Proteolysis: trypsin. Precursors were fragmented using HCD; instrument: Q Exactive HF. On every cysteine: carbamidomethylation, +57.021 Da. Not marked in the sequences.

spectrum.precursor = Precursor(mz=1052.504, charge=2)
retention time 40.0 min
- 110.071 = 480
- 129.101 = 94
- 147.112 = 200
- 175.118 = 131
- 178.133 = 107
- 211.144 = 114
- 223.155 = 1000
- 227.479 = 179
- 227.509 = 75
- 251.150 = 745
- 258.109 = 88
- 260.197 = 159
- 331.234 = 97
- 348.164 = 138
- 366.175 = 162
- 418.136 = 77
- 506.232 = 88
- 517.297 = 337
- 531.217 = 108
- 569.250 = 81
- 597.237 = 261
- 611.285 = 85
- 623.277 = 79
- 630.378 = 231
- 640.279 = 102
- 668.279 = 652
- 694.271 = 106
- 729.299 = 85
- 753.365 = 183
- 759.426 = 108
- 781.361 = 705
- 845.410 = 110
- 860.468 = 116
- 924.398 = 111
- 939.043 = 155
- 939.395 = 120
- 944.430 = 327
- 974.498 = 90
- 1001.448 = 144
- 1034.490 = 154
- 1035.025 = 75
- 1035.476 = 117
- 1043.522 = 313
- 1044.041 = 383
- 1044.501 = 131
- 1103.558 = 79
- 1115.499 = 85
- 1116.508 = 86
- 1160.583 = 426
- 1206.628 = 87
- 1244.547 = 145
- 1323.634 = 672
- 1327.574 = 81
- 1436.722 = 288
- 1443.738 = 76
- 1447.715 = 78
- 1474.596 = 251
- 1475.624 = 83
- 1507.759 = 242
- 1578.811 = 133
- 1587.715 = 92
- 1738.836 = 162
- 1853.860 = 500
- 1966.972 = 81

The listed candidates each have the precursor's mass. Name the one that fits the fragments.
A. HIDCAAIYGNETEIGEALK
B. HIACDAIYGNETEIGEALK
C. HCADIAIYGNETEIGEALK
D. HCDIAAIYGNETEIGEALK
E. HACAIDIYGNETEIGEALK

A, which is HIDCAAIYGNETEIGEALK. Matched b and y ions: 26 for A, 23 for B, 21 for C, 22 for D and 19 for E.

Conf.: very strong, 99%
Peak assignments: 223.16 (a2) | 251.15 (b2) | 781.36 (b7) | 1323.63 (y12) | 668.28 (b6) | 1853.86 (y17) | 110.07 (immonium H) | 1160.58 (y11) | 517.30 (y5) | 944.43 (b8) | 1436.72 (y13) | 597.24 (b5) | 1507.76 (y14) | 630.38 (y6) | 147.11 (y1) | 753.37 (a7) | 366.18 (b3) | 1738.84 (y16) | 260.20 (y2) | 1244.55 (b11) | 1001.45 (b9) | 348.16 (b3-H2O) | 1578.81 (y15) | 860.47 (y8) | 759.43 (y7) | 331.23 (y3) | 129.10 (y1-H2O) | 1587.72 (b14) | 258.11 (internal-GEA) | 1116.51 (b10 M+1) | 729.30 (b13-NH3++) | 1115.50 (b10) | 1327.57 (b12-H2O) | 569.25 (a5) | 1966.97 (y18) | 1103.56 (y10) | 418.14 (internal-DCAA)